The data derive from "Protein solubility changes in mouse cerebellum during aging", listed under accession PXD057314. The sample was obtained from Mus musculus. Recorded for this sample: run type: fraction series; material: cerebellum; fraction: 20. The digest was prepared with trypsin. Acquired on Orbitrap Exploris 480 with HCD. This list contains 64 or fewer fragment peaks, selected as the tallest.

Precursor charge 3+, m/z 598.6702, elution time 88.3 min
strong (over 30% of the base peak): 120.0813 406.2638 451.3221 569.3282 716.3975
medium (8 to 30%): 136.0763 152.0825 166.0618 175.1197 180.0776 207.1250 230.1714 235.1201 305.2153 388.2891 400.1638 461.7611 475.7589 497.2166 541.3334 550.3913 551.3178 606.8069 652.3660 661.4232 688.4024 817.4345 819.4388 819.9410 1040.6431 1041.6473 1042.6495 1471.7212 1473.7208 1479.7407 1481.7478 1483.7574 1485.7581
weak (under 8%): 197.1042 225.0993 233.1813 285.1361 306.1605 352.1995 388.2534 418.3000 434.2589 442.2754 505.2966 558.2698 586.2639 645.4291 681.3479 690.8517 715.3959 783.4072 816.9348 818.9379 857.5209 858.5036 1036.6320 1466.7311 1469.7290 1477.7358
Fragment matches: 451.3221 = y1 +K[TMTpro], 434.2589 = b1 +[TMTpro]-E, 505.2966 = b2 +A, 652.3660 = b3 +F, 783.4072 = b4 +M, 406.2638 = a1, 120.0813 = F immonium, 305.2153 = cleaved tag
Putative peptide: [TMTpro]-EAFMEQFRK[TMTpro]
Confidence: good
Formula: C69[13C]14H130N16[15N]4O21S
Calculated mass: 1792.9791 Da
Precursor mass error: +5.4 ppm
Explained intensity: 24%
Bond coverage: 5 of 8
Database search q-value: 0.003
Protein match: Tubulin gamma-1 chain (Tubg1, P83887)